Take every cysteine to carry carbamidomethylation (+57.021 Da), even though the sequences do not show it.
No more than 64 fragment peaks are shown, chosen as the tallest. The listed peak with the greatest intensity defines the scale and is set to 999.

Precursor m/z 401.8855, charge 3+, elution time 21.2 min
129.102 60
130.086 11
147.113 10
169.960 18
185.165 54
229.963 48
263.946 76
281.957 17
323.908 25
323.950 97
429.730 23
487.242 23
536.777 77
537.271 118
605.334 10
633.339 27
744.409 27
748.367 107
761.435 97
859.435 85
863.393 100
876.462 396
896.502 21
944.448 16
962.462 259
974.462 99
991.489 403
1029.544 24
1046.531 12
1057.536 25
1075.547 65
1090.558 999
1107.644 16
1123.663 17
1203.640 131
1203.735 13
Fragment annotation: y1-H2O at 129.102; y1-NH3 at 130.086; y1 at 147.113; a2 at 185.165; y8-H2O 2+ at 429.730; y9-H2O 2+ at 487.242; y10-H2O 2+ at 536.777; y10-NH3 2+ at 537.271; y6 at 605.334; y7-NH3 at 744.409; y7 at 761.435; y8-NH3 at 859.435; y8 at 876.462; y9-NH3 at 974.462; y9 at 991.489; a10 at 1029.544; b10 at 1057.536; y10 at 1090.558; precursor at 1203.640
Top candidate: IVDDRGRSTGK
Certainty: 0.99
Modifications: none
Elemental formula: C48H86N18O18
Matched intensity: 74%
Cleavages seen: 6 of 10
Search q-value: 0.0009
From protein: Splicing factor, proline- and glutamine-rich (SFPQ, P23246)
Observed mass: 1202.635 Da
Stretches of unproven order: G6-G10

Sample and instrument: The sample under study is from Homo sapiens. The workflow contained no protease digestion step. Instrument for these spectra: Orbitrap Fusion Lumos.